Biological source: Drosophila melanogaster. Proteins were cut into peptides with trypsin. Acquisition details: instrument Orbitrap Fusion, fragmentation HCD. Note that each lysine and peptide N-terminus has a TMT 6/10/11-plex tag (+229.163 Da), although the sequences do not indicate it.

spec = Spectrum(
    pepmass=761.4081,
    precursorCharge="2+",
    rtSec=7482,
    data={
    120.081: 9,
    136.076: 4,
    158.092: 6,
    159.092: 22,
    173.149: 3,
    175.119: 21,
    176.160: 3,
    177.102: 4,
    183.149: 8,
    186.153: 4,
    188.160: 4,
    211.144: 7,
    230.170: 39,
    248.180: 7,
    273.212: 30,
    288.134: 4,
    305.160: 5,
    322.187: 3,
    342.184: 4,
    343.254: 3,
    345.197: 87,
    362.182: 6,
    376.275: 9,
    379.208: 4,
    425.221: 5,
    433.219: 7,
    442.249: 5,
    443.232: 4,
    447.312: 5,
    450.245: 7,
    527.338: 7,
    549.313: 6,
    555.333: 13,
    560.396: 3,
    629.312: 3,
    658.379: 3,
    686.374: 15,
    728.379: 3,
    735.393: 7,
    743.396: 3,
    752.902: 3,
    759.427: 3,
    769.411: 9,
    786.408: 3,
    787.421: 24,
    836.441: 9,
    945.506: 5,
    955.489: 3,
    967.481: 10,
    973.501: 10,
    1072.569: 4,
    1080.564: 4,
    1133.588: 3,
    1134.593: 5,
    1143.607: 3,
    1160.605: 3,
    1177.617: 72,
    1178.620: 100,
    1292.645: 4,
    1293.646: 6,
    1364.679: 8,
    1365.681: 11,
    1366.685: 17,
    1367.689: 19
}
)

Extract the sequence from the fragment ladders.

Given a precursor m/z of 761.4081 and a charge of 2+, the neutral mass equals 1520.802 Da.

y series read C-terminus first; origin at water plus a proton (19.018):
y1 175.119: +156.101 = R
y2 322.187: +147.068 = F
y3 379.208: +57.021 = G
y4 450.245: +71.037 = A
y5 549.313: +99.068 = V
y6 735.393: +186.080 = W
y7 836.441: +101.048 = T
y8 967.481: +131.040 = M
y9 1080.564: +113.083 = L/I
y10 1177.617: +97.053 = P
Gap between the last y ion and the whole peptide (MH+): 344.19 = D with the terminal +229.16

Stepping through the b ions from the N-terminus, beginning from a proton (1.007):
b1 345.197: +344.190 = D with the terminal +229.16
b2 442.249: +97.052 = P
b3 555.333: +113.084 = L/I
b4 686.374: +131.041 = M
b5 787.421: +101.047 = T
b6 973.501: +186.080 = W
b7 1072.569: +99.068 = V
b8 1143.607: +71.038 = A
From the last b ion to the whole peptide (MH+ - H2O): 360.19 = residues left unassigned

Peptide matched to the spectrum: DPLMTWVAGFR, computed mass 1520.801 Da. The ladders do not distinguish L from I.

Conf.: firm
Marked peaks: 120.081 [immonium F] | 158.092 [y(1)-NH3] | 159.092 [immonium W] | 175.119 [y(1)] | 183.149 [int PL-CO] | 211.144 [int PL] | 230.170 [tag ion] | 288.134 [int TW] | 305.160 [y(2)-NH3] | 322.187 [y(2)] | 342.184 [int PLM] | 345.197 [b(1)] | 362.182 [y(3)-NH3] | 379.208 [y(3)] | 433.219 [y(4)-NH3] | 442.249 [b(2)] | 443.232 [int PLMT] | 450.245 [y(4)] | 527.338 [a(3)] | 549.313 [y(5)] | 555.333 [b(3)] | 629.312 [int PLMTW] | 658.379 [a(4)] | 686.374 [b(4)] | 728.379 [int PLMTWV] | 735.393 [y(6)] | 759.427 [a(5)] | 769.411 [b(5)-H2O] | 787.421 [b(5)] | 836.441 [y(7)] | 945.506 [a(6)] | 955.489 [b(6)-H2O] | 967.481 [y(8)] | 973.501 [b(6)] | 1072.569 [b(7)] | 1080.564 [y(9)] | 1143.607 [b(8)] | 1177.617 [y(10)] | 1178.620 [y(10) iso1]